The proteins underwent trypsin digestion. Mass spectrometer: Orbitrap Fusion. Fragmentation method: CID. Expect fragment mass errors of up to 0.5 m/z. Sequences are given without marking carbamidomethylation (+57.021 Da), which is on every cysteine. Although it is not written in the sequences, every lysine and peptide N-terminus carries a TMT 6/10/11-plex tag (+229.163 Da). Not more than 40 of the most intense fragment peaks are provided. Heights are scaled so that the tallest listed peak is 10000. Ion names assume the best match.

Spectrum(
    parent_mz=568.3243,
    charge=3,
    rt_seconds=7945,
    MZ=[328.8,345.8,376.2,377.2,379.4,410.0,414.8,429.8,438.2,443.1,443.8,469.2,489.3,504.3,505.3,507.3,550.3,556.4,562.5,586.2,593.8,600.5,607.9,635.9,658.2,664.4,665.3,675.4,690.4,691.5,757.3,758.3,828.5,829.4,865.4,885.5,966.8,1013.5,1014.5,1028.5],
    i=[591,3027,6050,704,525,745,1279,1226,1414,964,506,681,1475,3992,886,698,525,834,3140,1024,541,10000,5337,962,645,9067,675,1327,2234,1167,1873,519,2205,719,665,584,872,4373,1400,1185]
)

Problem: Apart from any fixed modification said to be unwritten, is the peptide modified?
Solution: None to report.

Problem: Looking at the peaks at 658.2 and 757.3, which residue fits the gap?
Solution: The match is valine (V): gap 99.1, residue mass 99.1.

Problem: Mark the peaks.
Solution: y1 +K 376.2, y2 +Q 504.3, y3 +W 690.4, y3(2+) 345.8, y5(2+) +GQ 438.2, b3 +LWE 658.2, b4 +V 757.3, b5 +A 828.5, b5(2+) 414.8, b6 +G 885.5, b6(2+) 443.1, b7 +Q 1013.5, b7(2+) 507.3, b8(2+) +W 600.5, b9(2+) +Q 664.4, parent-H2O(3+) 562.5, y1 13C 377.2, y2 13C 505.3, y3 13C 691.5, b4 13C 758.3, b5 13C 829.4, b7 13C 1014.5

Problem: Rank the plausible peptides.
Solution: LWEVAGQWQK
Confidence: high, 90%

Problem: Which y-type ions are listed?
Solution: y1, y2, y3 and y5.

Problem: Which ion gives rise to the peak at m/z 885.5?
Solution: m/z 885.5: b6, the first 6 residues (LWEVAG), charge 1+.

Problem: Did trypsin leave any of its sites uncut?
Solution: No site was missed.